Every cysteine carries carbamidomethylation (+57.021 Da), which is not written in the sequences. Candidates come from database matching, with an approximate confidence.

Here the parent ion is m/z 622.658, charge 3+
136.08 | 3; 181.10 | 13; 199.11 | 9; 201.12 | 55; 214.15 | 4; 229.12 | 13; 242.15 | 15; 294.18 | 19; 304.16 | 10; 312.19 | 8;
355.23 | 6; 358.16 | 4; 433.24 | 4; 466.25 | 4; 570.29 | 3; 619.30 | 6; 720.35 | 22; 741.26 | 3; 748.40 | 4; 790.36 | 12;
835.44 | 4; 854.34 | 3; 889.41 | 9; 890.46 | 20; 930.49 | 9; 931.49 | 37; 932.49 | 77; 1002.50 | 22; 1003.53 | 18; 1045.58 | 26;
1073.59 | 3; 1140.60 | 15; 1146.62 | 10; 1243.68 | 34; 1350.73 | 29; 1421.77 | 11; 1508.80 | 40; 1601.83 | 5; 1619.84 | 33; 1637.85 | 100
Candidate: DIESAPLHIAVTGETGAGK (prob. 99%)
Backbone bonds with an ion: 9 of 18
Peak labels:
1637.85 y17
201.12 a2
1508.80 y16
1619.84 y17-H2O
1350.73 y14
720.35 y8
890.46 y10
1140.60 y12
229.12 b2
1421.77 y15
1146.62 b11
619.30 y7
358.16 b3
433.24 y5

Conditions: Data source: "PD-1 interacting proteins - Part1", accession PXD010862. Sample organism: Mus musculus. Recorded for this sample: material: CD4+ effector T cells; extract: Strep-Tactin affinity purification of PD-1 complexes. Digest: trypsin. Source instrument: Orbitrap Fusion Lumos. Fragment m/z values are singly charged equivalents where a charge could be assigned, and as recorded otherwise.